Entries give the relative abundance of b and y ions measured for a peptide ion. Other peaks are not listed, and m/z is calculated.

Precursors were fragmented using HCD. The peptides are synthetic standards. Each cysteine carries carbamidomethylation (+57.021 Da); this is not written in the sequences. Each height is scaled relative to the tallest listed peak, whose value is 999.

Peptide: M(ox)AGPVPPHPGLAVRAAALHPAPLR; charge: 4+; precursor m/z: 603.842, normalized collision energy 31
175.119  30 y1 / 219.080  200 b2 / 276.101  70 b3 / 277.176  74 y5(2+) / 345.706  10 y6(2+) / 385.256  26 y3 / 472.222  63 b5 / 537.326  54 y16(3+) / 553.346  127 y5 / 569.275  14 b6
583.013  117 y17(3+) / 615.364  59 y18(3+) / 647.715  999 y19(3+) / 713.088  22 y21(3+) / 732.096  93 y22(3+) / 756.960  19 y15(2+) / 805.486  176 y16(2+) / 861.977  20 b18(2+) / 874.016  25 y17(2+) / 874.526  24 y8
922.542  56 y18(2+) / 971.068  96 y19(2+)

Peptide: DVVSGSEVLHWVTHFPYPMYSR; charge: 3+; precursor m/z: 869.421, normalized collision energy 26
175.119  55 y1 / 215.103  580 b2 / 314.171  274 b3 / 401.203  89 b4 / 457.215  30 y7(2+) / 530.750  50 y8(2+) / 545.257  26 b6 / 599.279  88 y9(2+) / 649.803  92 y10(2+) / 653.308  78 y5
674.299  27 b7 / 699.337  66 y11(2+) / 773.368  57 b8 / 773.886  248 b14(2+) / 792.377  175 y12(2+) / 847.420  765 b15(2+) / 860.906  228 y13(2+) / 913.424  861 y7 / 917.448  186 y14(2+) / 966.983  133 y15(2+)
977.478  41 b17(2+) / 1023.511  44 b10 / 1031.504  152 y16(2+) / 1060.492  139 y8 / 1075.020  156 y17(2+) / 1103.531  446 y18(2+) / 1147.047  999 y19(2+) / 1196.581  346 y20(2+) / 1197.551  155 y9 / 1298.599  42 y10
1308.658  33 b12

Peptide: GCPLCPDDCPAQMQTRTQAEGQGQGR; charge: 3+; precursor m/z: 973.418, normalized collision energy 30
175.119  10 y1 / 218.059  127 b2 / 232.140  4 y2 / 315.112  51 b3 / 417.220  9 y4 / 428.196  89 b4 / 588.227  108 b5 / 594.297  4 y11(2+) / 602.300  50 y6 / 644.821  18 y12(2+)
708.851  24 y13(2+) / 731.343  9 y7 / 774.371  38 y14(2+) / 802.380  11 y8 / 838.400  27 y15(2+) / 873.919  10 y16(2+) / 922.445  171 y17(2+) / 930.439  5 y9 / 1002.460  303 y18(2+) / 1031.486  3 y10
1059.974  137 y19(2+) / 1117.487  40 y20(2+) / 1158.977  17 b20(2+) / 1166.014  999 y21(2+) / 1246.029  236 y22(2+) / 1302.571  37 y23(2+) / 1351.097  118 y24(2+)

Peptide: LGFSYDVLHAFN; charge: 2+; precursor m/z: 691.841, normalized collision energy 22
133.061  253 y1 / 171.113  333 b2 / 280.129  196 y2 / 318.181  587 b3 / 351.166  121 y3 / 405.213  435 b4 / 488.225  476 y4 / 489.738  33 y8(2+) / 516.761  82 b9(2+) / 533.254  32 y9(2+)
552.280  587 b10(2+) / 568.277  213 b5 / 601.309  415 y5 / 606.788  850 y10(2+) / 625.814  726 b11(2+) / 635.299  118 y11(2+) / 700.378  289 y6 / 782.372  152 b7 / 815.405  753 y7 / 895.456  119 b8
978.468  743 y8 / 1032.515  158 b9 / 1065.500  999 y9 / 1103.552  345 b10 / 1212.568  235 y10 / 1250.620  169 b11 / 1269.590  373 y11

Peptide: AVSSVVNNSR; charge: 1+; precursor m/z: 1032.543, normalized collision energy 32
175.119  834 y1 / 262.151  718 y2 / 345.177  572 b4 / 376.194  428 y3 / 444.245  999 b5 / 543.314  372 b6 / 771.400  324 b8 / 775.406  373 y7